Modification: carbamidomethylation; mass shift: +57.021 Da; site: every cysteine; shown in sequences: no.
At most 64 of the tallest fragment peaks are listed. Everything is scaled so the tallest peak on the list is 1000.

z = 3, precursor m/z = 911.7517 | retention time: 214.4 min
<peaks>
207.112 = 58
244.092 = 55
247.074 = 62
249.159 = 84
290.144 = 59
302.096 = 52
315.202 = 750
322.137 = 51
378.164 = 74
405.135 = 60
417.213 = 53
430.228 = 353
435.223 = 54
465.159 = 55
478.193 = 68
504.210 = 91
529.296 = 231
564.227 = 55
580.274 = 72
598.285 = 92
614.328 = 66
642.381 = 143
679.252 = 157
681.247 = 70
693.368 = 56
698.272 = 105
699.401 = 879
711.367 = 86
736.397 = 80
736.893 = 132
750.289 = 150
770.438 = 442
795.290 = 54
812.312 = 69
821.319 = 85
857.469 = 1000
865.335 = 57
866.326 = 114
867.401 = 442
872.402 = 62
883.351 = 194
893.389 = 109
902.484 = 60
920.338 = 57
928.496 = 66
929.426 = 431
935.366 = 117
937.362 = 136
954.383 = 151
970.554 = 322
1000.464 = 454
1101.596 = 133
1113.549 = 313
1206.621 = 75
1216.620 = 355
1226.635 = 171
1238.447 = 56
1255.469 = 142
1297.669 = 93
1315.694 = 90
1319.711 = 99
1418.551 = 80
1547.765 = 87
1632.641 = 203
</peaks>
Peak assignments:
mz,ion
315.20,y3 +PAK
430.23,y4 +D
529.30,y5 +V
642.38,y6 +I
699.40,y7 +G
770.44,y8 +A
857.47,y9 +S
970.55,y10 +L
1101.60,y11 +M
1216.62,y12 +D
1315.69,y13 +V
478.19,b4
698.27,b6 +GY
812.31,b7 +N
883.35,b8 +A
954.38,b9 +A
1255.47,b12 +N[+0.9840]GE
1418.55,b13 +Y
1632.64,b15 +VD
1297.67,y13-H2O
681.25,b6-NH3
795.29,b7-NH3
865.34,b8-H2O
866.33,b8-NH3
937.36,b9-NH3
1238.45,b12-NH3
207.11,a2
244.09,internal-NE
247.07,internal-DM
302.10,internal-N[+0.9840]GE
378.16,internal-YVD
465.16,internal-N[+0.9840]GEY
Possible peptides:
- SFNEGYNAAN[+0.9840]GEYVDMLSAGIVDPAK 90%
Molecular formula: C119H177N29O43S | Calculated monoisotopic mass: 2732.2276 Da | Precursor mass error: +2.1 ppm | Share of listed intensity explained: 62% | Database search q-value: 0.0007 | Observed mass: 2732.233 Da

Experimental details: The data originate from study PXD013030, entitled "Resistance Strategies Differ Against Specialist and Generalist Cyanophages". Recorded for this sample: organism: Synechococcus; treatment: cyanophage infection. Enzyme used for proteolysis: trypsin. MS2 spectra: HCD, acquired on Q Exactive.